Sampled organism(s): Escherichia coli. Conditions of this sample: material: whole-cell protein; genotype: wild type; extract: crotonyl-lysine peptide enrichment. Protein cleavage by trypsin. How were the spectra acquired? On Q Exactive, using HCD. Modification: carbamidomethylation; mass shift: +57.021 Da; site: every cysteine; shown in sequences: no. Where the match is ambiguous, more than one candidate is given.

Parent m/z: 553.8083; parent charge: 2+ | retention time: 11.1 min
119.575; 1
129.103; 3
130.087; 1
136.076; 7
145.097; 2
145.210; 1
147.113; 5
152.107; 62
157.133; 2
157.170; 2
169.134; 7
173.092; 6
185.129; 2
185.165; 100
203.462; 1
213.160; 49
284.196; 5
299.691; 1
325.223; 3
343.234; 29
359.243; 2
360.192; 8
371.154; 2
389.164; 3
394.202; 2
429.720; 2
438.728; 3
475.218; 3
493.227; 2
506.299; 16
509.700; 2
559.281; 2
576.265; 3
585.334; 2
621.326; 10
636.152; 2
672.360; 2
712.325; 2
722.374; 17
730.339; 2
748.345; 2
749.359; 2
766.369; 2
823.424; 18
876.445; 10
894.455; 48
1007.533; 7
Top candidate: VLATTDYK[Crotonyl]K 99%
Chemical formula: C51H83N11O16; Explained intensity: 78%; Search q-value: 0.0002; Taxon: Escherichia coli; Observed mass: 1105.602 Da
Assigned peaks: {"185.165": "a2", "213.160": "b2", "894.455": "y7", "343.234": "y2", "823.424": "y6", "722.374": "y5", "506.299": "y3", "621.326": "y4", "876.445": "y7-H2O", "360.192": "int YK[Crotonyl]", "1007.533": "y8", "136.076": "immonium Y", "173.092": "int AT", "147.113": "y1", "284.196": "b3", "475.218": "int DYK[Crotonyl]", "438.728": "y7-H2O²⁺", "576.265": "int TDYK[Crotonyl]", "389.164": "int ATTD", "129.103": "y1-H2O", "325.223": "y2-H2O", "145.097": "int AT-CO", "157.133": "int LA-CO", "185.129": "int LA", "130.087": "y1-NH3"}